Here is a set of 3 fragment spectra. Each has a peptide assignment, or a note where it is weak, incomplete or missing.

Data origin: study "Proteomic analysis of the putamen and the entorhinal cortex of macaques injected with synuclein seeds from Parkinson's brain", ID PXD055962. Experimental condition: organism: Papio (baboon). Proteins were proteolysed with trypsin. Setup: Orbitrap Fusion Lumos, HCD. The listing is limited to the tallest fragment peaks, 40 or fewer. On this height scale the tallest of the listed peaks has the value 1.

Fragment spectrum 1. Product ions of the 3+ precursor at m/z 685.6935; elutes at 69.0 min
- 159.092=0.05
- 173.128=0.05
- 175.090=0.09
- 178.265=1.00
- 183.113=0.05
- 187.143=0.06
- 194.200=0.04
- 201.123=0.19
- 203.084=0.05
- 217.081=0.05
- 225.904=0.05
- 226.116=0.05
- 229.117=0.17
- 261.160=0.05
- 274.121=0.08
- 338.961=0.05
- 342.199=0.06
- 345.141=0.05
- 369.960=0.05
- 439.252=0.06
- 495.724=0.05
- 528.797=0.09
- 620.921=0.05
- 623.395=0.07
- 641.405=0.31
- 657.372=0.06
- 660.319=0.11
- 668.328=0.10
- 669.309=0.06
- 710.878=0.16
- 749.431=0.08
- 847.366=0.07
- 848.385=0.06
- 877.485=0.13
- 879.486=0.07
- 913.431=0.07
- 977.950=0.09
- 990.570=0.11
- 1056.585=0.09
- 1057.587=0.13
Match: MAATFIGNSTAIQELFK(cam)R (confidence 30%); else MAATFIGNSTAIQE(cam)LFKR (confidence 5%)
What each peak is (first sequence): 710.878 y12++ | 877.485 y6+ | 990.570 y7+ | 175.090 a2+ | 274.121 b3+ | 749.431 y5+ | 203.084 b2+

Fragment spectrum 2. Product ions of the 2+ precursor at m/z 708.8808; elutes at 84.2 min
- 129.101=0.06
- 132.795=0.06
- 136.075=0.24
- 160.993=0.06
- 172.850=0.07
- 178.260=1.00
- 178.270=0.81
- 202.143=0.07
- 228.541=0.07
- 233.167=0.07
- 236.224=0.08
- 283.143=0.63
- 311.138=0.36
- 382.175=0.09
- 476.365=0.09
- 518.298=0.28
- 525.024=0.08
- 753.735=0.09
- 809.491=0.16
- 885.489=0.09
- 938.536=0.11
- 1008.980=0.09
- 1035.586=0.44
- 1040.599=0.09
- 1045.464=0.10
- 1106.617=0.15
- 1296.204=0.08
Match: FYAPELLFFAAK (confidence 90%)
Chemical formula: C73H101N13O16; Bond coverage: 4 of 11; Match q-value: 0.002
What each peak is: 283.143 a2+ | 1035.586 y9+ | 311.138 b2+ | 518.298 y9++ | 136.075 imm Y | 809.491 y7+ | 1106.617 y10+ | 938.536 y8+ | 382.175 b3+ | 129.101 y1-H2O+

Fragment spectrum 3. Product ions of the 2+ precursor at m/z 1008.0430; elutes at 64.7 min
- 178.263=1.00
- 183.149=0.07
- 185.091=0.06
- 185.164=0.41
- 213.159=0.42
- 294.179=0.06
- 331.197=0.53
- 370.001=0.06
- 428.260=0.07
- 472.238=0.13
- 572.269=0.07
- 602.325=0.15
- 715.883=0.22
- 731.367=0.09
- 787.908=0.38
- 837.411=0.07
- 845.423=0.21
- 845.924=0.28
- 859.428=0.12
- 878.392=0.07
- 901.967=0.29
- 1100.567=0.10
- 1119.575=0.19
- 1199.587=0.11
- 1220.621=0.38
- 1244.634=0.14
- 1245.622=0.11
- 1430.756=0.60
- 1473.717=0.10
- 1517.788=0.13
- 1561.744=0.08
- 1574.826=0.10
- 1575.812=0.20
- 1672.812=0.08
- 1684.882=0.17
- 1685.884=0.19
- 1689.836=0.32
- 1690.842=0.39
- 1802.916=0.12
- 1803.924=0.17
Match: LVIN(deam)GSPITIFQERDPSK (confidence 98%)
Chemical formula: C90H147N23O29; Bond coverage: 11 of 17; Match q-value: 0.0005
What each peak is: 1430.756 y12+ | 331.197 y3+ | 213.159 b2+ | 185.164 a2+ | 1690.842 y15+ 13C | 787.908 y14++ | 1220.621 y10+ | 1689.836 y15+ | 901.967 y16++ | 845.924 y15++ 13C | 715.883 y12++ | 845.423 y15++ | 1685.884 b15+ 13C | 1119.575 y9+ | 1803.924 y16+ 13C | 1684.882 b15+ | 602.325 y5+ | 1517.788 y13+ | 859.428 y7+ | 1802.916 y16+ | 731.367 y6+ | 1672.812 y15-NH3+ | 185.091 int SP